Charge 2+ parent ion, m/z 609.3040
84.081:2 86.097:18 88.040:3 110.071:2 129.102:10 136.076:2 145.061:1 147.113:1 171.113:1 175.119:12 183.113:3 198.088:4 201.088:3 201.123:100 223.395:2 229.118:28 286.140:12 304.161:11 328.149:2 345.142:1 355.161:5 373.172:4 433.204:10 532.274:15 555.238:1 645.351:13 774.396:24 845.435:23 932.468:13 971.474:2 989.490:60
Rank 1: DLGSAELVEER (99%)
Modifications: none; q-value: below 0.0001; Observed mass: 1216.593 Da; Order taken from the database: D1-L2
Marked peaks:
- y1, 175.119
- y2, 304.161
- y3, 433.204
- y4, 532.274
- y5, 645.351
- y6, 774.396
- y7, 845.435
- y8, 932.468
- y9, 989.490
- b2, 229.118
- b3, 286.140
- b4, 373.172
- y9-18, 971.474
- b4-18, 355.161
- b6-18, 555.238
- a1, 88.040
- a2, 201.123
- int(GS), 145.061
- int(LG), 171.113
- int(AE), 201.088
- int(GSAE), 345.142
- imm. L/I, 86.097

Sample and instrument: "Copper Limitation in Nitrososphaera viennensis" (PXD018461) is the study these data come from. The sample originates from Nitrososphaera viennensis EN76. The sample: strain: EN76; material: cells; treatment: copper limitation (TETA chelator); time: 13 days; extract: TRIzol protein extract. Enzymatic digestion was performed using trypsin. What were the spectra measured on? Q Exactive Plus. Charge deconvolution was applied to those fragments whose charge was readable.